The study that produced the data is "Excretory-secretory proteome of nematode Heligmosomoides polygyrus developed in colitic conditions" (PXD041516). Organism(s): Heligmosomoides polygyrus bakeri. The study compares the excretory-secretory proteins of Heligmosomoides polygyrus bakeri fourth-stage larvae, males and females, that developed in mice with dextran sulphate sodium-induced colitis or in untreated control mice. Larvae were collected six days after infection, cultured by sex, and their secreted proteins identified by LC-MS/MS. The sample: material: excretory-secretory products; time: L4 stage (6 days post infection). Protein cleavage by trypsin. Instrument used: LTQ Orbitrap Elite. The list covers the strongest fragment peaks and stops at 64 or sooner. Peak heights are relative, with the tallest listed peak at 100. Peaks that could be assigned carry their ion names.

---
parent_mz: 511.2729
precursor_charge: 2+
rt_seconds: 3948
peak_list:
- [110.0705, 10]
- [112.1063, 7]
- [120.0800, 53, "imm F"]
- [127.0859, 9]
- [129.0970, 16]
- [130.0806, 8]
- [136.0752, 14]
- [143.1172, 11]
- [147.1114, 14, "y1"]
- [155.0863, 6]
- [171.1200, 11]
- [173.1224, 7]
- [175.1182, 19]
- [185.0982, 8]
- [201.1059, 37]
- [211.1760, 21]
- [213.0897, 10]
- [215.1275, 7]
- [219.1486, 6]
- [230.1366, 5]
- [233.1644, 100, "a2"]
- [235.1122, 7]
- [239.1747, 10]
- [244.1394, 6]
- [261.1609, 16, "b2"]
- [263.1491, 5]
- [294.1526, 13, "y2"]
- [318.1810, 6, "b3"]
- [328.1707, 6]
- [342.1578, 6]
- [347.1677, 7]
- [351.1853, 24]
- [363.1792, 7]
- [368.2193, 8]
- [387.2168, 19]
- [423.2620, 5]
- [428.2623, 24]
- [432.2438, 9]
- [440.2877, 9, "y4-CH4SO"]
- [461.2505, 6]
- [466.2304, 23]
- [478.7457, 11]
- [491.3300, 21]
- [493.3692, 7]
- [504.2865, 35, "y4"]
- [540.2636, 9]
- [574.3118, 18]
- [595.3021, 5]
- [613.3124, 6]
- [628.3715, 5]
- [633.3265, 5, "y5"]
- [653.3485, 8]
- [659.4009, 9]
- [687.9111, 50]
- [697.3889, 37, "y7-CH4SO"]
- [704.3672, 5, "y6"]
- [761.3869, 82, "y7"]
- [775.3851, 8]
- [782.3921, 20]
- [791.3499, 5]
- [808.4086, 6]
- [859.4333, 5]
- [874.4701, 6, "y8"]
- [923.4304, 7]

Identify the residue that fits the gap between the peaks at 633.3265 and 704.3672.
The gap amounts to 71.0407; the matching residue is alanine (A) at residue mass 71.0371.

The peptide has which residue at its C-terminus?
That is lysine (K).

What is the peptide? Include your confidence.
1. FIGAEPLM(ox)K (confidence 99%)

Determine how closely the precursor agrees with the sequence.
The computed m/z is 511.2730; the error is therefore -0.2 ppm.

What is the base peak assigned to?
What appears at m/z 233.1644 is a2, namely the first 2 residues (FI), charge 1+, minus CO.